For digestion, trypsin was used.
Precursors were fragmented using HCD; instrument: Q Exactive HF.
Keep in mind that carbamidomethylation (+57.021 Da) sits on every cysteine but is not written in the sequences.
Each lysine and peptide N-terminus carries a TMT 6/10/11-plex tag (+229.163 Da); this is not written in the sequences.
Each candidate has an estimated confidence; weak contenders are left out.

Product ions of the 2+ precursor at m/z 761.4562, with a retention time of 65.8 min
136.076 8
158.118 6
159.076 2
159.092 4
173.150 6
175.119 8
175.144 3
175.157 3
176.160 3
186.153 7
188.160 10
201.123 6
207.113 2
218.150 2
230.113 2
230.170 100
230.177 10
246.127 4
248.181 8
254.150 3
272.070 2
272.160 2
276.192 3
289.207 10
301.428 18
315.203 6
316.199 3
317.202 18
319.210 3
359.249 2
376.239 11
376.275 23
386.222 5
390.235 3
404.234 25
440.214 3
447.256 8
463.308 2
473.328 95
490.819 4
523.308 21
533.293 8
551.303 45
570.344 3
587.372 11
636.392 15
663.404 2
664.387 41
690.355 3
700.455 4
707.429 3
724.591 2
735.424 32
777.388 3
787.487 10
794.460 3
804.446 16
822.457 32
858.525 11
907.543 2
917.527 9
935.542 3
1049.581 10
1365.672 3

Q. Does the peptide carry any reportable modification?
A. Modifications to report: none.

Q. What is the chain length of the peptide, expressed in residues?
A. 10 residues long.

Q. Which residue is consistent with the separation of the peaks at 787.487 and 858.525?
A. The separation is 71.038, consistent with alanine (A) at residue mass 71.037.

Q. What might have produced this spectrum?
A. SSFLASLNPK
Assignment confidence: almost certain, 99%

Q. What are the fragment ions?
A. 376.275 is y1; 473.328 is y2; 587.372 is y3; 700.455 is y4; 787.487 is y5; 858.525 is y6; 317.202 is b1; 404.234 is b2; 551.303 is b3; 664.387 is b4; 735.424 is b5; 822.457 is b6; 935.542 is b7; 1049.581 is b8; 359.249 is y1-NH3; 570.344 is y3-NH3; 386.222 is b2-H2O; 533.293 is b3-H2O; 804.446 is b6-H2O; 917.527 is b7-H2O; 289.207 is a1; 376.239 is a2; 523.308 is a3; 636.392 is a4; 707.429 is a5; 794.460 is a6; 907.543 is a7; 159.076 is int(AS); 201.123 is int(SL); 254.150 is int(LAS-H2O); 272.160 is int(LAS); 230.170 is whole tag

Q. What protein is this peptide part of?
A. E3 ubiquitin-protein ligase TRIP12 (Trip12, G5E870), residues 1072 to 1081.

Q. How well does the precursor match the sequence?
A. That is an error of +0.7 ppm, since the calculated m/z is 761.4557.